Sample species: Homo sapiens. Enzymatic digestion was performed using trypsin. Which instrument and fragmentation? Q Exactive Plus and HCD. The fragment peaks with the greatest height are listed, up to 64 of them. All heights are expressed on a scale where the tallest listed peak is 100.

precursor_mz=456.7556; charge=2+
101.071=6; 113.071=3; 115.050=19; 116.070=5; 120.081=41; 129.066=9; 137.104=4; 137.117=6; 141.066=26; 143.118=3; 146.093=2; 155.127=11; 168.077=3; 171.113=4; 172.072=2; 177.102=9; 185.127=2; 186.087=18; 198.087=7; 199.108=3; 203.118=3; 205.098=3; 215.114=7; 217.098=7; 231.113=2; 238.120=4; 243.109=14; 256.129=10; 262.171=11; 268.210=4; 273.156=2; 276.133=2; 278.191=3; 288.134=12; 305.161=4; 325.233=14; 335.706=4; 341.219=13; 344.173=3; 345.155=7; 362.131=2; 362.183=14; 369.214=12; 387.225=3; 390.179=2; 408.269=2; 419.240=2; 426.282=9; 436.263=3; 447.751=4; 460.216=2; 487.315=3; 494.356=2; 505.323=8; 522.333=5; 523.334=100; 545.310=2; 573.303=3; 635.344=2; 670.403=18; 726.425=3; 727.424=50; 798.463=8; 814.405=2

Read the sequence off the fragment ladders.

From precursor m/z 456.7556 and charge 2+, the neutral mass comes to 911.497 Da.

y fragments, read from the C-terminus, starting with one water and one proton (19.018):
y1 155.127: +136.109 = K(+8.01)
y2 268.210: +113.083 = L/I
y3 325.233: +57.023 = G
y4 426.282: +101.049 = T
y5 523.334: +97.052 = P
y6 670.403: +147.069 = F
y7 727.424: +57.021 = G
y8 798.463: +71.039 = A
From the end of the y ladder to the whole peptide (MH+): 114.04 = possibly N, or G + G

b ions: N-terminus first, starting mass one proton (1.007):
b ion 115.050: +114.043 = possibly N, or G + G
b ion 186.087: +71.037 = A
b ion 243.109: +57.022 = G
b ion 390.179: +147.070 = F

So far the sequence reads <114.043>AGFPTGLK(+8), with masses in place of the unread parts. Any L could be I.

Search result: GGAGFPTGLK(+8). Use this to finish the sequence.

Gap 114.043 -> GG (114.043)
Whole peptide: calculated 911.496 Da, measured 911.497.

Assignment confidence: confident
Fragment annotation: 155.127 [y1+], 268.210 [y2+], 325.233 [y3+], 426.282 [y4+], 523.334 [y5+], 262.171 [y5++], 670.403 [y6+], 335.706 [y6++], 727.424 [y7+], 798.463 [y8+], 115.050 [b2+], 186.087 [b3+], 243.109 [b4+], 390.179 [b5+], 137.117 [y1-H2O+], 408.269 [y4-H2O+], 505.323 [y5-H2O+], 419.240 [y9-H2O++], 168.077 [b3-H2O+], 215.114 [a4+], 362.183 [a5+], 447.751 [parent-H2O++], 101.071 [internal GA-CO], 129.066 [internal GA], 143.118 [internal GL-CO], 171.113 [internal GL], 177.102 [internal GF-CO], 199.108 [internal PT], 205.098 [internal GF], 238.120 [internal PTG-H2O], 256.129 [internal PTG], 276.133 [internal AGF], 369.214 [internal PTGL], 120.081 [imm(F)]